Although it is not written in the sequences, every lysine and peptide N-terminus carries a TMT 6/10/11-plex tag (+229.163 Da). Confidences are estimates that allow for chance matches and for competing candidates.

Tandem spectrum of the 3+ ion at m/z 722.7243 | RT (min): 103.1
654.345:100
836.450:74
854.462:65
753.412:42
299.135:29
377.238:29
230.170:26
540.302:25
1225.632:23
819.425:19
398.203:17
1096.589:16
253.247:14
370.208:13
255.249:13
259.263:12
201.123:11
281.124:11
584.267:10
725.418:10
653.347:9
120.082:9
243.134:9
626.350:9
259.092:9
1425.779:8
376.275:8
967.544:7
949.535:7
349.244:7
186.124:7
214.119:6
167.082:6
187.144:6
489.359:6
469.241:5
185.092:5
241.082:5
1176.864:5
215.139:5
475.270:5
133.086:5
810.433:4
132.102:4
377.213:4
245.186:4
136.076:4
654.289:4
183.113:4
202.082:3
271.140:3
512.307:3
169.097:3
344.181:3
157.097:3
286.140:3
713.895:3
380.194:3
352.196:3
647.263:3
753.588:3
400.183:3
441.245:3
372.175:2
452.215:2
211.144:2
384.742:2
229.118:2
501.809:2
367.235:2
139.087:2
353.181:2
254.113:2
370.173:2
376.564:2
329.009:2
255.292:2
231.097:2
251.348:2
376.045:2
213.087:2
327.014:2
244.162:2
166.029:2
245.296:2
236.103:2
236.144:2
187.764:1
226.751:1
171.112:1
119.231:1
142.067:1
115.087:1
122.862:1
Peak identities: y1 +L = 132.102, y2 +L = 245.186, b1 +F = 377.238, b2 +Y = 540.302, b3 +N = 654.345, b4 +V = 753.412, b5 +T = 854.462, b6 +I = 967.544, b7 +E = 1096.589, b8 +E = 1225.632, y8-H2O = 810.433, b5-H2O = 836.450, b6-H2O = 949.535, a1 = 349.244, a2 = 512.307, a3 = 626.350, a4 = 725.418, internal PS-CO = 157.097, internal PS-H2O = 167.082, internal VA = 171.112, internal VT-H2O = 183.113, internal PS = 185.092, internal NV-CO = 186.124, internal TI-CO = 187.144, internal VT = 201.123, internal SN = 202.082, internal LP = 211.144, internal NV = 214.119, internal TI = 215.139, internal DL = 229.118, internal EE-CO = 231.097, internal EE-H2O = 241.082, internal IE = 243.134, internal EE = 259.092, internal PSN-H2O = 281.124, internal VAD = 286.140, internal PSN = 299.135, internal TIE = 344.181, internal IEE = 372.175, internal PSNV = 398.203, internal NVAD = 400.183, internal PSNVA = 469.241, internal PSNVAD = 584.267, immonium F = 120.082, immonium Y = 136.076, intact tag = 230.170
Possible identities:
* FYNVTIEELPSNVADLL (near certain)
Modified residues: only the fixed ones
Theoretical neutral mass: 2165.1459 Da
Error: +2.4 ppm
Share of listed intensity explained: 77%
Bond coverage: 10 of 16
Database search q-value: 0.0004
From protein: RNA helicase (KIW84_045836, A0A9D4XJK3)
Residues: 466-482
Order taken from the database: L9-D15

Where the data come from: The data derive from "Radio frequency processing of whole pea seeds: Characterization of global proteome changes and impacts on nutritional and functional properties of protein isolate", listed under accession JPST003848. The specimen is from Lathyrus oleraceus subsp. oleraceus. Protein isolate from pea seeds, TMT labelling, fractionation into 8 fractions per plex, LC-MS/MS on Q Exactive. Conditions of this sample: material: seed protein isolate. Digestion protease: trypsin. These spectra were measured on Q Exactive.